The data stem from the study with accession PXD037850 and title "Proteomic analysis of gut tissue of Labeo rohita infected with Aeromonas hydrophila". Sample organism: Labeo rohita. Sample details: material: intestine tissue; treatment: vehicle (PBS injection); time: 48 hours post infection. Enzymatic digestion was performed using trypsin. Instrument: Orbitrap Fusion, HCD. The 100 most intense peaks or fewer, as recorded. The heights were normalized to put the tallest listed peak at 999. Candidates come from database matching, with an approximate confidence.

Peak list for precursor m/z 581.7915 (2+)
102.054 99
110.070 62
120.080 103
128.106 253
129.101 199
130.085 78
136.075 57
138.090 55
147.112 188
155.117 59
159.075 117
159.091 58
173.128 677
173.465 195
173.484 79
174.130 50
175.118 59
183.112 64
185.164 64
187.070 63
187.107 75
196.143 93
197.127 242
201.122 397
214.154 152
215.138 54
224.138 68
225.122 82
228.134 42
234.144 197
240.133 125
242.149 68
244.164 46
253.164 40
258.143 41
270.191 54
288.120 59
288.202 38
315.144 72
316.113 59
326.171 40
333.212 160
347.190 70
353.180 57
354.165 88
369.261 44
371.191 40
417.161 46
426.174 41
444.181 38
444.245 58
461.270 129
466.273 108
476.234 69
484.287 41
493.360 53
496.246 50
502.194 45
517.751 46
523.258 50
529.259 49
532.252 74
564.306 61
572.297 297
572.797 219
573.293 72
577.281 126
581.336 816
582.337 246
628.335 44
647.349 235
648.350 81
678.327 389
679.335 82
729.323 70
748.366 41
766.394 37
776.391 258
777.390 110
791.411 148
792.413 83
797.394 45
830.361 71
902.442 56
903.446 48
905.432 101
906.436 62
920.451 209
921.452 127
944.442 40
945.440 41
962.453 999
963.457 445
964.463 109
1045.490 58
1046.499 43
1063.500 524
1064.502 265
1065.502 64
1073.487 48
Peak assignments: 147.11 y1, 234.14 y2, 333.21 y3, 461.27 y4, 647.35 y5, 776.39 y6, 905.43 y7, 962.45 y8, 1063.50 y9, 532.25 y9^2, 201.12 b2, 258.14 b3, 830.36 b7, 129.10 y1-H2O, 130.09 y1-NH3, 444.25 y4-NH3, 944.44 y8-H2O, 1045.49 y9-H2O, 183.11 b2-H2O, 240.13 b3-H2O, 173.13 a2, 159.08 int(TG), 187.07 int(GE), 187.11 int(VS), 228.13 int(QV), 288.12 int(TGE), 315.14 int(WQ), 316.11 int(GEE), 417.16 int(TGEE), 502.19 int(GEEW), 102.05 imm E, 159.09 imm W, 174.13 a2 13C, 648.35 y5 13C, 777.39 y6 13C, 906.44 y7 13C, 945.44 y8-H2O 13C, 963.46 y8 13C, 964.46 y8 13C2, 1046.50 y9-H2O 13C, 1064.50 y9 13C, 1065.50 y9 13C2
Rank 1: VTGEEWQVSK
Conf.: 99%
Mods: none | Matched intensity: 52% | Protein match: Major vault protein (ROHU_029253, A0A498LX76) | Protein positions: 195-204 | Species: Labeo rohita | Residues whose order the peaks leave open: none